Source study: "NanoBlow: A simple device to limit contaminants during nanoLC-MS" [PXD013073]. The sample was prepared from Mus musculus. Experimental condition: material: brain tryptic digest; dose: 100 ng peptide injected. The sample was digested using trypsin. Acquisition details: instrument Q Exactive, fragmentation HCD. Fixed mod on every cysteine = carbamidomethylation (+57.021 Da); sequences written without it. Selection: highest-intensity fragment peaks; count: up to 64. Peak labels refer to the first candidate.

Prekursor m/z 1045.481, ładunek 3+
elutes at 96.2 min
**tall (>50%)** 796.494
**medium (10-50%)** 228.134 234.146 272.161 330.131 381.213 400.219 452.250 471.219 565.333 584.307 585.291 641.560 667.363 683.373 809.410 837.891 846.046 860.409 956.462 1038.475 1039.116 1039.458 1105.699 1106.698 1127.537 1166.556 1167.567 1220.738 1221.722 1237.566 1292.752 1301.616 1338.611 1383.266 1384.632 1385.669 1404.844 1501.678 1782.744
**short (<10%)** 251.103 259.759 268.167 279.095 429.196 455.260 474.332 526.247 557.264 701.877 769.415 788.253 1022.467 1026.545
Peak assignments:
- 234.146: y(2) +SK
- 381.213: y(3) +F
- 452.250: y(4) +A
- 565.333: y(5) +L
- 809.410: y(7) +DE
- 1038.475: y(9) +ND
- 1237.566: y(11) +AQ
- 1338.611: y(12) +T
- 1501.678: y(13) +Y
- 272.161: b(3) +TAV
- 400.219: b(4) +Q
- 268.167: internal-PAV
- 429.196: internal-DELA
Top hit: TAVQPAVCQVIGMYDYTAQNDDELAFSK
Confidence: 90%
Mods: only the fixed ones
Chemical formula: C136H208N34O47S2
Theoretical neutral mass: 3133.4373 Da
Protein match: Intersectin-1 (Itsn1, Q9Z0R4)
Protein's organism: Mus musculus
Residues whose order the peaks leave open: T1-V3, P5-D15, A18-Q19, N20-D21, D22-E23, S27-K28